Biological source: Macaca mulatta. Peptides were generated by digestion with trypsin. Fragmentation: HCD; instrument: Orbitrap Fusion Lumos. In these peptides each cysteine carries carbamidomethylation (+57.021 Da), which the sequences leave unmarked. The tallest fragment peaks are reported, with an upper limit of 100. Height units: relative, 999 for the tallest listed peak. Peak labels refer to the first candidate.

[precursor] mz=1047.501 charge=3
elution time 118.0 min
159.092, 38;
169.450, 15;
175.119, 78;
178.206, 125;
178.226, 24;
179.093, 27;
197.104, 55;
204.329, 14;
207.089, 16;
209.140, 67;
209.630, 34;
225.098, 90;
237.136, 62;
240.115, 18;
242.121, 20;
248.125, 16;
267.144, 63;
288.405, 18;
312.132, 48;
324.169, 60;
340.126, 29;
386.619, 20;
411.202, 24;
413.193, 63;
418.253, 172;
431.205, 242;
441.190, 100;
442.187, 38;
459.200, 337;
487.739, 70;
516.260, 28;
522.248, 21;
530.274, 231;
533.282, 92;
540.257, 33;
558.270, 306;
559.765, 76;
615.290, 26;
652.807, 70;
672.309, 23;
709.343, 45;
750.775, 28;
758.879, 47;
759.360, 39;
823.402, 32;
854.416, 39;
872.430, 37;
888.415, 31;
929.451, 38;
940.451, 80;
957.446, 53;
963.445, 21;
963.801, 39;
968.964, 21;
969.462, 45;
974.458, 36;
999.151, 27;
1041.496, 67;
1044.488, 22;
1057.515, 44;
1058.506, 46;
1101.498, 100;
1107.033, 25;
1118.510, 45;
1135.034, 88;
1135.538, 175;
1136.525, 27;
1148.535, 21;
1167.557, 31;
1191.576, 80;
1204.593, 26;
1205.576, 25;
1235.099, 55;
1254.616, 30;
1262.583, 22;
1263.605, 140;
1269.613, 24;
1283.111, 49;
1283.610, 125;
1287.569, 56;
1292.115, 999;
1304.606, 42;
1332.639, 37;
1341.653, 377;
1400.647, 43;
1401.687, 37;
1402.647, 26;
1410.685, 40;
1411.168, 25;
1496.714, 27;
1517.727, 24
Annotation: 175.119 -> y1 +R, 418.253 -> y3 +SR, 209.630 -> y3++, 533.282 -> y4 +D, 267.144 -> y4++, 974.458 -> y9, 487.739 -> y9++, 1118.510 -> y11 +GS, 559.765 -> y11++, 1304.606 -> y12 +W, 652.807 -> y12++, 709.343 -> y13++ +L, 758.879 -> y14++ +V, 823.402 -> y15++ +E, 968.964 -> y17++ +YQ, 1135.034 -> y20++ +GQF, 1191.576 -> y21++ +L, 1235.099 -> y22++ +S, 1263.605 -> y23++ +G, 1292.115 -> y24++ +G, 1341.653 -> y25++ +V, 940.451 -> y26+++ +H, 969.462 -> y27+++ +S, 459.200 -> b4, 558.270 -> b5 +V, 615.290 -> b6 +G, 672.309 -> b7 +G, 872.430 -> b9 +SL, 929.451 -> b10 +G, 1057.515 -> b11 +Q, 1204.593 -> b12 +F, 516.260 -> y4-NH3, 957.446 -> y9-NH3, 522.248 -> y10-H2O++, 1101.498 -> y11-NH3, 1287.569 -> y12-NH3, 1400.647 -> y13-NH3, 1254.616 -> y23-H2O++, 1283.111 -> y24-H2O++, 1283.610 -> y24-NH3++, 1332.639 -> y25-H2O++, 1401.687 -> y26-NH3++, 441.190 -> b4-H2O, 540.257 -> b5-H2O, 854.416 -> b9-H2O, 431.205 -> a4, 530.274 -> a5, 1041.496 -> precursor-H2O+++, 197.104 -> internal-SH-CO, 207.089 -> internal-SH-H2O, 209.140 -> internal-HV-CO, 225.098 -> internal-SH, 237.136 -> internal-HV, 312.132 -> internal-SSH, 324.169 -> internal-SHV, 411.202 -> internal-SSHV, 159.092 -> W immonium, 1135.538 -> y20++ isotope
Peptide: FSSHVGGSLGQFYQEVLWGSPAASDDSRR
Certainty: secure, 99%
Modifications: none; Molecular formula: C138H202N40O45; Calculated monoisotopic mass: 3139.4748 Da; Backbone bonds with an ion: 20 of 28; Measured neutral mass: 3139.481 Da; Residues whose order the peaks leave open: F1-S2, Y13-Q14, G19-S20, P21-D25, S27-R28